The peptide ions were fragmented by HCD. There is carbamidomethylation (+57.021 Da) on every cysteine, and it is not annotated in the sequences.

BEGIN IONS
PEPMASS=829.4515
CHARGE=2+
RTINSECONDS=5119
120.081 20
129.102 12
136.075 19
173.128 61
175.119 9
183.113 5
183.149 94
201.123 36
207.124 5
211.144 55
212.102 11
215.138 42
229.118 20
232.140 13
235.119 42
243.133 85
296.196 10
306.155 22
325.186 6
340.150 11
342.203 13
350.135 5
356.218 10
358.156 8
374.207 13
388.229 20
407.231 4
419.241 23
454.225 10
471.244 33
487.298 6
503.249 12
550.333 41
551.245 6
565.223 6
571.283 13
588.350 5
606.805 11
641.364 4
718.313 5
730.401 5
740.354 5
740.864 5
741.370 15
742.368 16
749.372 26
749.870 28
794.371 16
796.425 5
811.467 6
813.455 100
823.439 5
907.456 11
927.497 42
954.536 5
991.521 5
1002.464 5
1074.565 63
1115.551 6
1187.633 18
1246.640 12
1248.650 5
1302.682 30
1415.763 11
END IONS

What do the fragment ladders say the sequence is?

Converting the precursor at m/z 829.4515 (2+) to neutral mass gives 1656.888 Da.

y series read C-terminus first; origin at water plus a proton (19.018):
y1 175.119: +156.101 = R
y2 232.140: +57.021 = G
y? 388.229: +156.089 = possibly R, or G + V (order not shown)
y? 487.298: +99.069 = V
y? 588.350: +101.052 = T
y? 813.455: +225.105 = possibly P + Q (order not shown)
y? 927.497: +114.042 = N
y? 1074.565: +147.068 = F
y? 1302.682: +228.117 = possibly D + L/I, or E + V (order not shown)
y? 1415.763: +113.081 = L/I
From: last y ion; to: whole peptide (MH+); difference: 242.13 = possibly E + L/I, or K + N (order not shown)

b fragments, read from the N-terminus, starting with one proton (1.007):
b2 243.133: +242.126 = possibly E + L/I, or K + N (order not shown)
b3 356.218: +113.085 = L/I
b4 471.244: +115.026 = D

Given the precursor mass, the b ion at 471.244 and the y ion at 1074.565 break bonds that are 113.09 apart: L/I

That gives <242.126>LDLFN<225.105>TV<156.089>GR; these steps do not settle the rest. L = Leu or Ile.

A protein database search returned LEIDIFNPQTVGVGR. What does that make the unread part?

LE weighs 242.127, for the gap of 242.126.
PQ weighs 225.111, for the gap of 225.105.
GV weighs 156.090, for the gap of 156.089.
Total: 1656.884 Da calculated, 1656.888 Da from the precursor.

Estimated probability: 90%
Peak annotations: 813.455: y8, 243.133: b2, 1074.565: y10, 173.128: internal TV-CO, 215.138: a2, 927.497: y9, 201.123: internal TV, 471.244: b4, 1302.682: y12, 229.118: internal ID, 120.081: F immonium, 388.229: y4, 232.140: y2, 342.203: internal IDI, 1415.763: y13, 212.102: internal NP, 356.218: b3, 175.119: y1, 487.298: y5, 588.350: y6, 796.425: y8-NH3, 183.113: internal TV-H2O, 407.231: y8²⁺